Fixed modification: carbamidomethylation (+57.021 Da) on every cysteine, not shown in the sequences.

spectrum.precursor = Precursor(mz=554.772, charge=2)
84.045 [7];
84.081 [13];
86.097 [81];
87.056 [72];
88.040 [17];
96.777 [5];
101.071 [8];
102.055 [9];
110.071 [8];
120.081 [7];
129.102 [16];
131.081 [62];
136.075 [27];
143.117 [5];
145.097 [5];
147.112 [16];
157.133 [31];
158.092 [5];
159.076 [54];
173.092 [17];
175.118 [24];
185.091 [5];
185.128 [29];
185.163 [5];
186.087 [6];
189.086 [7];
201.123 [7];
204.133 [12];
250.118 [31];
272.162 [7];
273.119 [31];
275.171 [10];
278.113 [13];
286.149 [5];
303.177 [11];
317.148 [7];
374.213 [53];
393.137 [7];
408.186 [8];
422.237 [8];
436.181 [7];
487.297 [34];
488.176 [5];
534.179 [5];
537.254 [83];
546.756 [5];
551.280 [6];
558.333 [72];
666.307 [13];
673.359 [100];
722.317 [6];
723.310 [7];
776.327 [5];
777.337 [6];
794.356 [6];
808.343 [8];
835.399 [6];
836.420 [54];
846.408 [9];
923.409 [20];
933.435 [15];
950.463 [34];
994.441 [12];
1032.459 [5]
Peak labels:
175.118 y1
303.177 y2
374.213 y3
487.297 y4
558.333 y5
673.359 y6
836.420 y7
950.463 y8
159.076 b2
273.119 b3
436.181 b4
158.092 y1-NH3
286.149 y2-NH3
933.435 y8-NH3
534.179 b5-NH3
131.081 a2
408.186 a4
157.133 int AI-CO
185.128 int AI
186.087 int AN
250.118 int NY-CO
278.113 int NY
393.137 int NYD
84.045 imm Q-NH3
86.097 imm L/I
87.056 imm N
88.040 imm D
101.071 imm Q
136.075 imm Y
Interpretation: SANYDAIAQR
Conf.: 0.99
Alternative assignments: n/a
Modifications: none | Bonds covered: 8 of 9 | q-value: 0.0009 | Termini: one end was not made by the enzyme | Stretches of unproven order: S1-A2

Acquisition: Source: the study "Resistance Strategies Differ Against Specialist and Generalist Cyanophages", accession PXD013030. Conditions of this sample: organism: Synechococcus; treatment: cyanophage infection. Cleavage enzyme: trypsin. Spectra from Q Exactive, fragmentation method HCD.